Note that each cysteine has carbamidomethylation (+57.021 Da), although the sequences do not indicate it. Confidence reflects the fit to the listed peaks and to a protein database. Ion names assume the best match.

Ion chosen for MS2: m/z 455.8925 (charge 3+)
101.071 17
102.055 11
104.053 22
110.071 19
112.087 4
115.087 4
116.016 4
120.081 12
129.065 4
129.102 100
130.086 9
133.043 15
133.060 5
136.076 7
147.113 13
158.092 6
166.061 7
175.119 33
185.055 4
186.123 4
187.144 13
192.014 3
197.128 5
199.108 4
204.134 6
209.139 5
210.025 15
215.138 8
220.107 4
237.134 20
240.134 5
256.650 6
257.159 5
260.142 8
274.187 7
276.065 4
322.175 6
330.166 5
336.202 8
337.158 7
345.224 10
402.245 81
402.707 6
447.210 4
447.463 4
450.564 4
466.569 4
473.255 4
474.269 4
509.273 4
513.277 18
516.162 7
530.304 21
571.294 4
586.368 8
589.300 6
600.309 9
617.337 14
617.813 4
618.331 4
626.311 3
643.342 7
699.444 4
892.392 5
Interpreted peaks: 175.119 = y1, 274.187 = y2, 345.224 = y3, 402.245 = y4, 530.304 = y5, 617.337 = y6, 892.392 = y8, 617.813 = y11^2, 260.142 = b2, 474.269 = b4, 589.300 = b5, 158.092 = y1-17, 257.159 = y2-17, 513.277 = y5-17, 600.309 = y6-17, 571.294 = b5-18, 330.166 = int(TLD), 101.071 = Q immonium, 104.053 = M immonium, 112.087 = R-17 immonium, 133.043 = C(cam) immonium, 618.331 = y6 13C
Peptide candidates:
1. MKTLDCSQGAVR	0.99
Modifications: only the fixed ones
Formula: C54H96N18O19S2
Explained intensity: 44%
Source protein: WD repeat domain-containing protein 83 (Wdr83, Q9DAJ4)
Protein positions: 18-29
Species: Mus musculus

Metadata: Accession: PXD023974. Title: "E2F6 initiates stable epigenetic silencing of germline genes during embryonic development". Source species: Mus musculus. Conditions of this sample: strain: E14TG2a embryonic stem cells; material: nuclear extract; genotype: control (no tagged E2F6); treatment: anti-HA immunoprecipitation. What were the spectra measured on? Q Exactive Plus.